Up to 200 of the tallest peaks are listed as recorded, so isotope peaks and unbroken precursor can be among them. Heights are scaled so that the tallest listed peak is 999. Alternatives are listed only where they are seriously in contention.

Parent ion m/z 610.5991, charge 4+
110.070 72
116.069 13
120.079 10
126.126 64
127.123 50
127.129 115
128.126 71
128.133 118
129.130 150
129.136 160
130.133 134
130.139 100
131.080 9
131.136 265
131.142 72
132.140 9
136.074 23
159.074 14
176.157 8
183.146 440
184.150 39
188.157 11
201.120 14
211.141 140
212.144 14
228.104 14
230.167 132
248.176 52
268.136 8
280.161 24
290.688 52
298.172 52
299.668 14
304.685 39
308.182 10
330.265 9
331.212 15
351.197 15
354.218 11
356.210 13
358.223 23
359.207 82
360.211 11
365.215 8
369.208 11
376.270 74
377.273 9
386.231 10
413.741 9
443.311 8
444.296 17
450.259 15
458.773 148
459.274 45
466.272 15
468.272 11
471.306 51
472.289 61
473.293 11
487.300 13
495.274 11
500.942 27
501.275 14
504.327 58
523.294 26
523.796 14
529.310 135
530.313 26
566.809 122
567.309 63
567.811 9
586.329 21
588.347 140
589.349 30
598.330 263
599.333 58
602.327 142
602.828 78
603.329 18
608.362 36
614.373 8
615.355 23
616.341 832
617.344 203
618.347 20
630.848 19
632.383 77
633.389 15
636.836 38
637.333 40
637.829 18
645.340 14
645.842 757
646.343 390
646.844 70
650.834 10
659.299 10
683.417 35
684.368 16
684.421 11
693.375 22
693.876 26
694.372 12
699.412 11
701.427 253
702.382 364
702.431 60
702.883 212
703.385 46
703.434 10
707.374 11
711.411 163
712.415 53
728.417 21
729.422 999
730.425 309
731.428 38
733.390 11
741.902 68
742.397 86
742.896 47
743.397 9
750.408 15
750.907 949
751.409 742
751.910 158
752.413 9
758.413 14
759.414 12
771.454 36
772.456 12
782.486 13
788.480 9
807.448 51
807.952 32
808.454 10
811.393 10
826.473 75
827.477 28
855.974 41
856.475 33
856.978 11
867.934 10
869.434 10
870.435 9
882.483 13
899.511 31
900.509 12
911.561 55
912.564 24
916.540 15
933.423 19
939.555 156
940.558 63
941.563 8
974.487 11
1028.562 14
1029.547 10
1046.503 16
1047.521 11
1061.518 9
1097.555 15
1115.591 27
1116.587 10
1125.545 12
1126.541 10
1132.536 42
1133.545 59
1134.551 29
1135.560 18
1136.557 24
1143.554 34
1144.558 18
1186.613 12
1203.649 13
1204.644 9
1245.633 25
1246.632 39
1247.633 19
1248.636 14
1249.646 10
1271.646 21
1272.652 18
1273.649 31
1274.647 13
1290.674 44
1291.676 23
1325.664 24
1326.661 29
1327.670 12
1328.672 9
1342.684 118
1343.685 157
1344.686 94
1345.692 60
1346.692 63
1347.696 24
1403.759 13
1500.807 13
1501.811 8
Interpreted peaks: 376.270 = y1+, 504.327 = y2+, 632.383 = y3+, 788.480 = y4+, 916.540 = y5+, 458.773 = y5++, 523.294 = y6++, 566.809 = y7++, 1203.649 = y8+, 602.327 = y8++, 1290.674 = y9+, 645.842 = y9++, 1403.759 = y10+, 702.382 = y10++, 1500.807 = y11+, 750.907 = y11++, 500.942 = y11+++, 807.448 = y12++, 855.974 = y13++, 359.207 = b1+, 472.289 = b2+, 529.310 = b3+, 616.341 = b4+, 729.422 = b5+, 826.473 = b6+, 939.555 = b7+, 487.300 = y2-NH3+, 614.373 = y3-H2O+, 615.355 = y3-NH3+, 308.182 = y3-NH3++, 771.454 = y4-NH3+, 386.231 = y4-NH3++, 899.511 = y5-NH3+, 450.259 = y5-NH3++, 1028.562 = y6-NH3+, 1115.591 = y7-NH3+, 1186.613 = y8-NH3+, 1273.649 = y9-NH3+, 636.836 = y9-H2O++, 637.333 = y9-NH3++, 693.375 = y10-H2O++, 693.876 = y10-NH3++, 741.902 = y11-H2O++, 742.397 = y11-NH3++, 598.330 = b4-H2O+, 711.411 = b5-H2O+, 331.212 = a1+, 444.296 = a2+, 588.347 = a4+, 701.427 = a5+, 911.561 = a7+, 131.080 = int(SA-CO), 159.074 = int(SA), 183.146 = int(LP-CO), 201.120 = int(SL), 211.141 = int(LP), 280.161 = int(SLP-H2O), 298.172 = int(SLP), 369.208 = int(PLSA), 230.167 = intact tag, 126.126 = reporter, 127.123 = reporter, 127.129 = reporter, 128.126 = reporter, 128.133 = reporter, 129.130 = reporter, 129.136 = reporter, 130.133 = reporter, 130.139 = reporter, 131.136 = reporter, 131.142 = reporter, 132.140 = reporter isotope, 184.150 = int(LP-CO) isotope, 212.144 = int(LP) isotope, 360.211 = b1+ isotope, 377.273 = y1+ isotope, 459.274 = y5++ isotope, 473.293 = b2+ isotope, 501.275 = y11+++ isotope, 523.796 = y6++ isotope, 530.313 = b3+ isotope, 567.309 = y7++ isotope, 567.811 = y7++ 2nd isotope, 589.349 = a4+ isotope, 599.333 = b4-H2O+ isotope, 602.828 = y8++ isotope, 603.329 = y8++ 2nd isotope, 617.344 = b4+ isotope, 618.347 = b4+ 2nd isotope, 633.389 = y3+ isotope, 637.829 = y9-NH3++ isotope, 646.343 = y9++ isotope, 646.844 = y9++ 2nd isotope, 694.372 = y10-NH3++ isotope, 702.431 = a5+ isotope, 702.883 = y10++ isotope, 703.385 = y10++ 2nd isotope, 703.434 = a5+ 2nd isotope, 712.415 = b5-H2O+ isotope, 730.425 = b5+ isotope, 731.428 = b5+ 2nd isotope, 742.896 = y11-NH3++ isotope, 743.397 = y11-NH3++ 2nd isotope, 751.409 = y11++ isotope, 751.910 = y11++ 2nd isotope, 752.413 = y11++ 3rd isotope, 772.456 = y4-NH3+ isotope, 807.952 = y12++ isotope, 808.454 = y12++ 2nd isotope, 827.477 = b6+ isotope, 856.475 = y13++ isotope, 856.978 = y13++ 2nd isotope, 900.509 = y5-NH3+ isotope, 912.564 = a7+ isotope, 940.558 = b7+ isotope, 941.563 = b7+ 2nd isotope, 1116.587 = y7-NH3+ isotope, 1204.644 = y8+ isotope, 1274.647 = y9-NH3+ isotope, 1291.676 = y9+ isotope, 1501.811 = y11+ isotope
Top candidate: (+229.16)-ELGSLPLPLSASEQRQQK(+229.16) [0.99]
Modifications: a TMT 6/10/11-plex tag on the N-terminus and a TMT 6/10/11-plex tag on K18 | Calculated mass: 2438.3899 Da | Error: -9.2 ppm | Intensity explained: 86% | Taxon: Mus musculus | Order taken from the database: none

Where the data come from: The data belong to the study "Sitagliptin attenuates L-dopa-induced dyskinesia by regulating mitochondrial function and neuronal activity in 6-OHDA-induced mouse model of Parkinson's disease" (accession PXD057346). The sample was taken from Mus musculus. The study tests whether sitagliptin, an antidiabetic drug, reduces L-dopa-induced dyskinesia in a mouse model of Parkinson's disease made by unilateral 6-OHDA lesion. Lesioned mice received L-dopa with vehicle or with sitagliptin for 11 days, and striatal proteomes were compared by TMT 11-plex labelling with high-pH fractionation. The sample: run type: fraction series; material: striatum; mixed conditions: vehicle + L-dopa and sitagliptin + L-dopa; fraction: fraction 11. The enzyme used for digestion was trypsin. MS2 spectra: HCD, acquired on Orbitrap Exploris 240.